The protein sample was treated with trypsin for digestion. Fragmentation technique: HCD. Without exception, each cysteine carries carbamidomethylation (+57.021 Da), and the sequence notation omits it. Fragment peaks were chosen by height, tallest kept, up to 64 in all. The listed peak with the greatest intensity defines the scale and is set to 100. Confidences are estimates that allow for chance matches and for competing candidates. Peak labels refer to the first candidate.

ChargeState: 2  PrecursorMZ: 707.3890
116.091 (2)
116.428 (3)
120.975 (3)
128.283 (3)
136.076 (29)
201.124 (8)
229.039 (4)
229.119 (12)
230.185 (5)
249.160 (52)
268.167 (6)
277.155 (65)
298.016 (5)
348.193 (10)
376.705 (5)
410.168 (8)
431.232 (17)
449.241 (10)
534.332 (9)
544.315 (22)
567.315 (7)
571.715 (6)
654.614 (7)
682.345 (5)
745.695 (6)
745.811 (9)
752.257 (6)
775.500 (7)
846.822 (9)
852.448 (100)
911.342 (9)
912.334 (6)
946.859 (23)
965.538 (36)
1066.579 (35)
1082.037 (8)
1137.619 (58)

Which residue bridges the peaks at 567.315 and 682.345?
The spacing comes out at 115.030. That corresponds to aspartate (D), residue mass 115.027.

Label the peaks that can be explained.
567.315 = y5+, 682.345 = y6+ +D, 852.448 = y8+ +GI, 965.538 = y9+ +I, 1066.579 = y10+ +T, 1137.619 = y11+ +A, 277.155 = b2+ +YL, 348.193 = b3+ +A, 449.241 = b4+ +T, 431.232 = b4-H2O+, 544.315 = b5-H2O+, 249.160 = a2+, 201.124 = int(VT), 229.119 = int(ID), 136.076 = imm(Y)

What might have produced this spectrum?
1. YLATIGIDYGVTK | 99%

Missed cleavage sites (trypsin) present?
It has none.